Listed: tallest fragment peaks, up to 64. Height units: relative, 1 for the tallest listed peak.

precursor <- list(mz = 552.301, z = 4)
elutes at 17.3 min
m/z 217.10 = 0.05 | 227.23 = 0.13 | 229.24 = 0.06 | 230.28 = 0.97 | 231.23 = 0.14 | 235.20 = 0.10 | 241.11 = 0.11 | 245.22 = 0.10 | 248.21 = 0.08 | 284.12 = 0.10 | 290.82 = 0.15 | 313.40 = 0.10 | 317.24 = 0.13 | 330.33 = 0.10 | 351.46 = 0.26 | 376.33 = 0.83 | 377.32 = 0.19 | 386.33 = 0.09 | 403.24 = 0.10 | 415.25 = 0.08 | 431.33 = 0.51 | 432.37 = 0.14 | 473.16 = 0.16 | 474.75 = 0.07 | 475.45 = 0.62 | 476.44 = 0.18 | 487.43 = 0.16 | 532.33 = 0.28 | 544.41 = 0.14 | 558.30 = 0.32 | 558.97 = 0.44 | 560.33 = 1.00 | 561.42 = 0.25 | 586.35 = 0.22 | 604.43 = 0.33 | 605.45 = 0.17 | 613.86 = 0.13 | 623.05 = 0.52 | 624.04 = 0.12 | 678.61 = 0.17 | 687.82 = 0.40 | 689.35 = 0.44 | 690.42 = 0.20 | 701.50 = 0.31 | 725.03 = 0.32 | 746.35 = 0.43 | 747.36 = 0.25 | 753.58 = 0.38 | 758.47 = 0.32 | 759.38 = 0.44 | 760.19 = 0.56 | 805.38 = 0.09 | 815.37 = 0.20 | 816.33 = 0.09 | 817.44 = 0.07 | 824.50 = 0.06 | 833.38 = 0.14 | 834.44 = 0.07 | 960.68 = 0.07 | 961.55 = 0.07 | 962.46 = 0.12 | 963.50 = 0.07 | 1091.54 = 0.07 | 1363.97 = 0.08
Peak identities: 376.33: y1 +K[TMT6plex] | 475.45: y2 +V | 604.43: y3 +E | 701.50: y4 +P | 351.46: y4^2 | 758.47: y5 +G | 623.05: y7^2 +EK[TMT6plex] | 687.82: y8^2 +E | 759.38: y10^2 +GS | 317.24: b1 +[TMT6plex]-S | 431.33: b2 +N | 560.33: b3 +E | 689.35: b4 +E | 746.35: b5 +G | 833.38: b6 +S | 962.46: b7 +E | 1091.54: b8 +E | 725.03: b9^2 +K[TMT6plex] | 753.58: b10^2 +G | 678.61: y8-18^2 | 815.37: b6-18 | 403.24: a2 | 532.33: a3 | 805.38: a6 | 377.32: y1 iso1 | 432.37: b2 iso1 | 476.44: y2 iso1 | 561.42: b3 iso1 | 605.45: y3 iso1 | 690.42: b4 iso1 | 747.36: b5 iso1 | 816.33: b6-18 iso1 | 834.44: b6 iso1 | 963.50: b7 iso1
Likeliest peptide: [TMT6plex]-SNEEGSEEK[TMT6plex]GPEVK[TMT6plex]
Match confidence: 0.99
Runners-up: -
Mods: a TMT 6/10/11-plex tag on the N-terminus, a TMT 6/10/11-plex tag on K9 and a TMT 6/10/11-plex tag on K14
Bonds covered: 13 of 13
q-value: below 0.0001
Taxon: Mus musculus
Observed mass: 2205.175 Da

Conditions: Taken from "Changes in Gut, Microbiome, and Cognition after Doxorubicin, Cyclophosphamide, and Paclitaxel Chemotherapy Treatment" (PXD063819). This sample is of Mus musculus origin. Digestion protease: trypsin. MS instrument: Orbitrap Eclipse. Expect fragment mass errors of up to 0.5 m/z.